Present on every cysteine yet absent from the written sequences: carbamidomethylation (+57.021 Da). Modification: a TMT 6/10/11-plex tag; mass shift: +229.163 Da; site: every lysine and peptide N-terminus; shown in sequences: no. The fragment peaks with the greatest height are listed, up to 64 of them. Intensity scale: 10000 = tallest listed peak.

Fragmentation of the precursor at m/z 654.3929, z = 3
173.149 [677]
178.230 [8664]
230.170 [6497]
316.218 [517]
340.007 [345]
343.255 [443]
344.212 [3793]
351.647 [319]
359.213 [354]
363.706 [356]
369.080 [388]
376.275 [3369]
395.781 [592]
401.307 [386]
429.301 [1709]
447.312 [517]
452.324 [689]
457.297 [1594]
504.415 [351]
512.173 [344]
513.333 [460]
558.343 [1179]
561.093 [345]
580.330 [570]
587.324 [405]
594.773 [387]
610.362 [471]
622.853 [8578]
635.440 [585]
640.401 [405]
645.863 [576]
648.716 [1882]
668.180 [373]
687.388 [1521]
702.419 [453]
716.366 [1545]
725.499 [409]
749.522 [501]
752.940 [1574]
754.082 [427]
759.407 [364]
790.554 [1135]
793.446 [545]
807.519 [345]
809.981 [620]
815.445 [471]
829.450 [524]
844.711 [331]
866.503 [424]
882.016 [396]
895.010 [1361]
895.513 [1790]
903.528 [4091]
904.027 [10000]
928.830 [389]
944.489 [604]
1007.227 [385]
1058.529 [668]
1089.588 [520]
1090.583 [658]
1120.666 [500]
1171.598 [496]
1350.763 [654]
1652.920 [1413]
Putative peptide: NITEQENLGKK [firm]
PTMs: only the fixed ones
Theoretical neutral mass: 1960.1562 Da
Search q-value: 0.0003
Labelled peaks: intact tag 230.170; b1 344.212; y1 376.275; parent-NH3 3+ 648.716; a2 429.301; b2 457.297; y9 2+ 752.940; b4 687.388; b3 558.343; y3 790.554; y4 2+ 452.324; b7 1058.529; b6 944.489; y3 2+ 395.781; b10 2+ 793.446; a1 316.218; b5 815.445; y8 2+ 702.419

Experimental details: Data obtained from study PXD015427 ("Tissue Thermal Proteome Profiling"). The sample comes from Rattus norvegicus. Enzyme: trypsin. MS/MS on Q Exactive, fragmentation by HCD.